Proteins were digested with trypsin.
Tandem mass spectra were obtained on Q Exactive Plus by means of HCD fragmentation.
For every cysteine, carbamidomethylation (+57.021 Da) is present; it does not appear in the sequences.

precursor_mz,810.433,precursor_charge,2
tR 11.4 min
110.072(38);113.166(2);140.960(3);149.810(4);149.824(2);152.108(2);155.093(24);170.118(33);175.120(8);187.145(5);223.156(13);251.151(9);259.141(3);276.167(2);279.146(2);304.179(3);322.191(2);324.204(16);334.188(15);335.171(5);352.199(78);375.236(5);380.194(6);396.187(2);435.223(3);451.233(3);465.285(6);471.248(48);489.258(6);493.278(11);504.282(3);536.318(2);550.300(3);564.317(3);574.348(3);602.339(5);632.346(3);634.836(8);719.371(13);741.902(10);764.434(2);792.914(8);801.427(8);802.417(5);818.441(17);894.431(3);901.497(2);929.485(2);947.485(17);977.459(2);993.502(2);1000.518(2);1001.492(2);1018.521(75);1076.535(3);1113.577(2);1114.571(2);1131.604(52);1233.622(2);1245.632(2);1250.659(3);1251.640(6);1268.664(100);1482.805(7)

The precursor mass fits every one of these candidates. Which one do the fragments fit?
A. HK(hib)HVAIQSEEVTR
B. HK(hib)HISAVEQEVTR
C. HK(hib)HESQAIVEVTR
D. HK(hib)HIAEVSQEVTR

D (HK(hib)HIAEVSQEVTR). Matched b and y ions stand at 12 for A, 15 for B, 12 for C and 19 for D.

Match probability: 0.90
Labelled peaks:
110.07,Imm-H
175.12,y1
223.16,HI-CO internal
251.15,HI internal
259.14,y2-NH3
276.17,y2
322.19,HIA internal
324.20,a2
334.19,b2-H2O
335.17,b2-NH3
352.20,b2
375.24,y3
451.23,HIAE internal
465.29,K(hib)HI internal
471.25,b3-H2O
489.26,b3
504.28,y4
536.32,K(hib)HIA internal
574.35,a4
602.34,b4
634.84,y11 2+
719.37,y6
741.90,y12 2+
801.43,parent-H2O 2+
802.42,b6
818.44,y7
901.50,b7
947.49,y8
1000.52,y9-H2O
1001.49,y9-NH3
1018.52,y9
1114.57,y10-NH3
1131.60,y10
1245.63,b10
1250.66,y11-H2O
1251.64,y11-NH3
1268.66,y11
1482.81,y12